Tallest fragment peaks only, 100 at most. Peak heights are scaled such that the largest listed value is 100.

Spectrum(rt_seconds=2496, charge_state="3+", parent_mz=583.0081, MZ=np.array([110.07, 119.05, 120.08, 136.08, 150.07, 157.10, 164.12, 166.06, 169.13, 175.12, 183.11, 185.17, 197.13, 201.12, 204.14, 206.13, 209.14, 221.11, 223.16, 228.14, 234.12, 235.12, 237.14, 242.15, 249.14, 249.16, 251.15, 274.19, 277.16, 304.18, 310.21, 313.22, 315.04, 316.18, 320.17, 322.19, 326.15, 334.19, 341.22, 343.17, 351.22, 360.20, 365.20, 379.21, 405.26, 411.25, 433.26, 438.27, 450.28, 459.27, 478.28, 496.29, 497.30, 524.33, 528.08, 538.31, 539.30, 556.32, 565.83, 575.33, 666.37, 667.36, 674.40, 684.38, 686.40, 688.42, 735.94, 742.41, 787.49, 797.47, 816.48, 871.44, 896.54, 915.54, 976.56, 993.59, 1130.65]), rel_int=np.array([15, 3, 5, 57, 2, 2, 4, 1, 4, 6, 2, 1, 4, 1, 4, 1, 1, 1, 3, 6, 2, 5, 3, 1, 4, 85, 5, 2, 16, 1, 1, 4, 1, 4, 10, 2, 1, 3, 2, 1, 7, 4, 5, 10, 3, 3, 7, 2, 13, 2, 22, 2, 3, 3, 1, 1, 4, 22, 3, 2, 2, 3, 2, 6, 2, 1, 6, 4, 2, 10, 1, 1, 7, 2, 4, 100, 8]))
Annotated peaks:
175.12,y1 +R
360.20,y3 +GQ
459.27,y4 +V
556.32,y5 +P
684.38,y6 +Q
797.47,y7 +I
896.54,y8 +V
993.59,y9 +P
497.30,y9^2
1130.65,y10 +H
565.83,y10^2
686.40,y13^2 +GAI
735.94,y14^2 +V
277.16,b2 +YI
343.17,y3-NH3
539.30,y5-NH3
667.36,y6-NH3
976.56,y9-NH3
249.16,a2
157.10,int VG
169.13,int PV-CO
197.13,int PV
223.16,int IH-CO
228.14,int VGA
235.12,int HP
242.15,int IQ
251.15,int IH
310.21,int PVI
322.19,int AIH
334.19,int HPV
341.22,int VIQ
379.21,int GAIH
438.27,int PVIQ
110.07,H immonium
136.08,Y immonium
Possible sequences:
  YIVGAIHPVIQPVGQR 99%
PTMs: none; Molecular formula: C81H131N23O20; Monoisotopic mass: 1745.9941 Da; Mass error: +4.8 ppm; Intensity explained: 74%; Organism: Homo sapiens; Observed mass: 1746.002 Da; Stretches of unproven order: Y1-I2, G4-I6, G14-Q15

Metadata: This sample is of Homo sapiens origin. Fragmentation method: HCD.